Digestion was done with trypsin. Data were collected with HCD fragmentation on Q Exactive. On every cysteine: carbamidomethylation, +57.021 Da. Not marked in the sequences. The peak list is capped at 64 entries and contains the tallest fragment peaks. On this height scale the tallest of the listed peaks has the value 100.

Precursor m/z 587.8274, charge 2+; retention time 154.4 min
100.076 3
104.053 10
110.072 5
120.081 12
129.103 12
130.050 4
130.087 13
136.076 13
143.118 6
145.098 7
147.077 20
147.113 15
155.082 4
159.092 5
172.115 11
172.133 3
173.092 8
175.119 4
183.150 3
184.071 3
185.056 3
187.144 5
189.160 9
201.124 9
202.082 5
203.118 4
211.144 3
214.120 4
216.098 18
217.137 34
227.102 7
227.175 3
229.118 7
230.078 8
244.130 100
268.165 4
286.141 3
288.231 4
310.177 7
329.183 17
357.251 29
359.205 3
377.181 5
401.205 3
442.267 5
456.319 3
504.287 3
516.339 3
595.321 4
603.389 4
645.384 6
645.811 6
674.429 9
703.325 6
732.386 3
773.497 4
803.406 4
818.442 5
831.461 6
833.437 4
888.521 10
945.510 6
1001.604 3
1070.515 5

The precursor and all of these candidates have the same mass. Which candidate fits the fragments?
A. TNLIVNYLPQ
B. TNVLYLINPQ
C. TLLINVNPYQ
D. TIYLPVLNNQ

A (TNLIVNYLPQ).

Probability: 99%
Assigned peaks:
130.050,y1-NH3
136.076,imm Y
147.077,y1
216.098,b2
227.102,y2-NH3
244.130,y2
329.183,b3
377.181,internal-VNY
442.267,b4
818.442,b7